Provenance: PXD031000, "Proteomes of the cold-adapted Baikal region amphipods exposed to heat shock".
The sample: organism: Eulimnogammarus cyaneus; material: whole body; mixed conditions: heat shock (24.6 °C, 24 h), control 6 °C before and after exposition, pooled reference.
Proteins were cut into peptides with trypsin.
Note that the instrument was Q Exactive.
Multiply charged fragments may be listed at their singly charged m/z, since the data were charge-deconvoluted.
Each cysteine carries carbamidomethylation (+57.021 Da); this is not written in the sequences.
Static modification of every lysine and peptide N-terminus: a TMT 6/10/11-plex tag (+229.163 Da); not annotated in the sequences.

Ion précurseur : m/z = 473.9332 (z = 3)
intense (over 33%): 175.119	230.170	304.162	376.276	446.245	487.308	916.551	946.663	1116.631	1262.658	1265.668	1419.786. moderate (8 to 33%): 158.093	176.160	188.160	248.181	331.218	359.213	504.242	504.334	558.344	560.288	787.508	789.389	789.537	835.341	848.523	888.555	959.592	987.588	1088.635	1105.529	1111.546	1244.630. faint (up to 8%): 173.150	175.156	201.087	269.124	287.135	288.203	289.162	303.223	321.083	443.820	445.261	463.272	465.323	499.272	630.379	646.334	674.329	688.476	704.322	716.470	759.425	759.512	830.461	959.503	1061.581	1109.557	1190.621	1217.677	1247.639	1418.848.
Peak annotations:
230.17  cleaved tag
1419.79  precursor
175.12  y1
304.16  y2
916.55  b4
1116.63  b6
987.59  b5
1088.64  a6
331.22  a1
158.09  y1-NH3
359.21  b1
504.24  y4
888.56  a4
959.59  a5
558.34  internal KAE
787.51  b3
1061.58  y7
704.32  y6
688.48  a2
287.14  y2-NH3
759.51  a3
716.47  b2
Proposed sequence: EKAEAEER
Match confidence: very high
PTMs: only the fixed ones
Elemental formula: C54[13C]8H104N14[15N]2O21
Matched intensity: 51%
Bond coverage: 7 of 7
Order not shown by the fragments: none